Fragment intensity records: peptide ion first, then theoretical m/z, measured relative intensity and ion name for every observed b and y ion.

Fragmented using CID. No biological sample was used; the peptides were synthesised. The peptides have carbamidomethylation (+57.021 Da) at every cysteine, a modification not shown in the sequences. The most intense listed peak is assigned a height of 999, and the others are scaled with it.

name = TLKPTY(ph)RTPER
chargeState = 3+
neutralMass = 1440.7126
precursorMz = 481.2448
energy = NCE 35
Mass	rel. int.	Ion
175.12	20	y(1)
215.14	30	b(2)
401.21	20	y(3)
451.20	10	y(6)++
501.72	50	y(7)++
541.33	100	b(5)
550.25	999	y(8)++
614.30	509	y(9)++
634.31	50	b(10)++
670.84	10	y(10)++
$$$$

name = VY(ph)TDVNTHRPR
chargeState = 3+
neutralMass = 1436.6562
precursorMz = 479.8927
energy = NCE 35
Mass	rel. int.	Ion
272.17	40	y(2)
333.69	20	y(5)++
343.11	210	b(2)
390.71	70	y(6)++
428.27	10	y(3)
440.25	480	y(7)++
444.15	30	b(3)
497.76	90	y(8)++
548.29	999	y(9)++
559.18	80	b(4)
583.75	20	b(9)++
632.28	10	b(10)++
669.80	290	y(10)++
$$$$

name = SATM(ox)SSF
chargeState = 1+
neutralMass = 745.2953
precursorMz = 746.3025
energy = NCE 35
Mass	rel. int.	Ion
260.12	32	b(3)
407.16	333	b(4)
487.19	222	y(4)
494.19	396	b(5)
581.22	983	b(6)
588.23	999	y(5)
659.27	16	y(6)
$$$$

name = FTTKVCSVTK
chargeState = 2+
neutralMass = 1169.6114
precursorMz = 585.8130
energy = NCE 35
Mass	rel. int.	Ion
248.16	89	y(2)
249.12	45	b(2)
347.23	45	y(3)
411.23	30	y(7)++
434.26	60	y(4)
462.24	447	b(8)++
478.27	60	b(4)
512.28	253	y(9)++
577.33	999	b(5)
594.29	164	y(5)
693.36	418	y(6)
737.37	30	b(6)
821.45	149	y(7)
824.40	15	b(7)
922.50	224	y(8)
923.47	179	b(8)
1023.55	30	y(9)
1024.51	119	b(9)
$$$$